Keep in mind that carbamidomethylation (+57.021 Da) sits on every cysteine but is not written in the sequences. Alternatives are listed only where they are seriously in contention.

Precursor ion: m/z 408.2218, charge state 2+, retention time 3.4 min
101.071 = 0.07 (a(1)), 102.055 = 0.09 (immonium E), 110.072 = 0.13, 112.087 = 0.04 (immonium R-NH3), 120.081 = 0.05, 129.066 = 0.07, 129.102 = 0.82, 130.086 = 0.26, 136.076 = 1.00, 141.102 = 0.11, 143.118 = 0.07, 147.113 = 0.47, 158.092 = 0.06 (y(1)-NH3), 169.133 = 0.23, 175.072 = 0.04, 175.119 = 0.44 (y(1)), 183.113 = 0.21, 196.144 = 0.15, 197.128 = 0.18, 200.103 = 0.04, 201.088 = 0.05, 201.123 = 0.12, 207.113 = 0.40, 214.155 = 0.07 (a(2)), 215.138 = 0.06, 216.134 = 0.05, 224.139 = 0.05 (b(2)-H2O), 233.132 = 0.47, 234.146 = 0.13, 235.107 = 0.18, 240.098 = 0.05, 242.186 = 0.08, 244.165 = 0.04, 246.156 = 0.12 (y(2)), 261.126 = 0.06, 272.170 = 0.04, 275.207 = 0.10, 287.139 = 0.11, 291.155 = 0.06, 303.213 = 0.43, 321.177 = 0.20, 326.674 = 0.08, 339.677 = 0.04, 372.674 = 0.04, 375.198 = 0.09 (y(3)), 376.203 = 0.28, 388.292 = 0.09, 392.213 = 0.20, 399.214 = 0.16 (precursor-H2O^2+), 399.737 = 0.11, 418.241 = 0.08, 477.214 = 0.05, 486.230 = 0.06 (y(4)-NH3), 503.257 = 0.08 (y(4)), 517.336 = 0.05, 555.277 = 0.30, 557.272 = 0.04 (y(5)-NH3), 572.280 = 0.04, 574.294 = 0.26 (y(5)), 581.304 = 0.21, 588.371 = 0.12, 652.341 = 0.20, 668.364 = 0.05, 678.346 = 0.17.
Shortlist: {"QLAQEAR": "90%"}
Mods: none
Elemental formula: C33H58N12O12
Calculated monoisotopic mass: 814.4297 Da
Mass error: -0.8 ppm
Intensity explained: 16%
Bonds covered: 5 of 6
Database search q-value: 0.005
Observed mass: 814.429 Da
Likely co-fragmented peptide: M[Oxidation]IYASSK, charge 2, m/z 408.20; its peaks: y(1) 147.113, y(2) 234.146, b(2) 261.126, y(3) 321.177, y(4) 392.213, y(5) 555.277, y(6) 668.364

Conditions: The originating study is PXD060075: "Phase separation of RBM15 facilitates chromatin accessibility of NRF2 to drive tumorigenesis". The sample was sourced from Homo sapiens. The sample: extract: immunoprecipitate, in-gel digest. The sample was digested using trypsin. Instrument used: Q Exactive. Fragmentation used: HCD.